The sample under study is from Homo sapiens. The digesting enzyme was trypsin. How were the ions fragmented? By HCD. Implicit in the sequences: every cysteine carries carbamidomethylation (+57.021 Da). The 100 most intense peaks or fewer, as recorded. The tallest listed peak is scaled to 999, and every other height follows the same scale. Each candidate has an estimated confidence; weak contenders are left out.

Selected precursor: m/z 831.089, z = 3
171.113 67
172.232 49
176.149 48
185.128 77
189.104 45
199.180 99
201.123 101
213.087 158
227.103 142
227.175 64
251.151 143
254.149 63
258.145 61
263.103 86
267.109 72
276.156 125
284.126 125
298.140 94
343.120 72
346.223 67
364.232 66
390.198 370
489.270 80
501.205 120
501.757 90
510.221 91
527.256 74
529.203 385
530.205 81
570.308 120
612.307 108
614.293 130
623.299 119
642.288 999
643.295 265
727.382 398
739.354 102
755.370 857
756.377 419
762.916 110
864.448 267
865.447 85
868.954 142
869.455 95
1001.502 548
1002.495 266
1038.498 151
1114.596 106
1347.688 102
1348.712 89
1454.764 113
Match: N[+0.9840]FEHLIPDAPELIHDFLVNEK (99%)
Modifications: deamidation on N1 | Formula: C115H171N27O35 | Calculated mass: 2490.2431 Da | Source protein: Coatomer subunit beta (COPB1, P53618) | Organism: Homo sapiens | Observed mass: 2490.245 Da | Order not fixed by the main ion series: N1-F2, E3-H4, P7-D8, P10-L12, D15-L17, E20-K21
Ion assignments: 199.180: internal LI-28, 213.087: internal PD, 227.103: internal PE, 227.175: internal LI, 251.151: internal HL, 258.145: y2-18, 263.103: b2, 267.109: internal EH, 276.156: y2, 284.126: internal PDA, 298.140: internal APE, 364.232: internal HLI, 390.198: y3, 489.270: y4, 510.221: internal PDAPE, 529.203: b4, 530.205: b4 isotope, 614.293: a5, 642.288: b5, 643.295: b5 isotope, 727.382: y12^2, 755.370: b6, 756.377: b6 isotope, 762.916: y13^2, 864.448: y7, 865.447: y7 isotope, 868.954: y15^2, 869.455: y15^2 isotope, 1001.502: y8, 1038.498: b9, 1114.596: y9